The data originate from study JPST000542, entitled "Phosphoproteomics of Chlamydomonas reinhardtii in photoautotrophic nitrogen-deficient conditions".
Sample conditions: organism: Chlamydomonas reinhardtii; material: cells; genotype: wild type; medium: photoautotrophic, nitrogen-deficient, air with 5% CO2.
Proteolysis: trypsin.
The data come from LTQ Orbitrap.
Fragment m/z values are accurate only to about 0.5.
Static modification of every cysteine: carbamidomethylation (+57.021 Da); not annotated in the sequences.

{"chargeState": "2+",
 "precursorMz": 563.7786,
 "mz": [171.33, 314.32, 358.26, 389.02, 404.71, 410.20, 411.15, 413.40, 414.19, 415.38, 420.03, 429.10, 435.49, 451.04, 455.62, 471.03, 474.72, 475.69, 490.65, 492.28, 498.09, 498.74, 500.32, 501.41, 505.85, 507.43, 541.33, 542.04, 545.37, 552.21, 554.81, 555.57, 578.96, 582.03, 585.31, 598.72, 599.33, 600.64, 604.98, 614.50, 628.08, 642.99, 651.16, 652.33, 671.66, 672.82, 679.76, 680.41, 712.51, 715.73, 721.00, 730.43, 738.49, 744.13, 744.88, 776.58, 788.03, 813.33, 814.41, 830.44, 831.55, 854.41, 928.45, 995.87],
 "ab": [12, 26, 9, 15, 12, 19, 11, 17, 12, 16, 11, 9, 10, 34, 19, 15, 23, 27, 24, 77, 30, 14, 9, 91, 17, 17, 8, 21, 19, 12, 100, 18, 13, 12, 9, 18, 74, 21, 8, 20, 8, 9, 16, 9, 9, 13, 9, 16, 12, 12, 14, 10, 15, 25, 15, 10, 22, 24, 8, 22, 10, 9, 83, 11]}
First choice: VVDTLGSS(ph)LR, 50%; or VVDTLGS(ph)SLR, 50%
The peaks do not settle the modification site.
Neutral mass: 1125.543 Da
Peak annotations (top candidate): {"a2": 171.33, "b3": 314.32, "b4": 415.38, "y5-H3PO4": 501.41, "prec-H2O 2+": 554.81, "b6": 585.31, "y5": 599.33, "y6-H3PO4": 614.50, "y6": 712.51, "y7": 813.33, "y7 iso1": 814.41, "y8-H3PO4": 830.44, "y8-H3PO4 iso1": 831.55, "b9-H3PO4": 854.41, "y8": 928.45}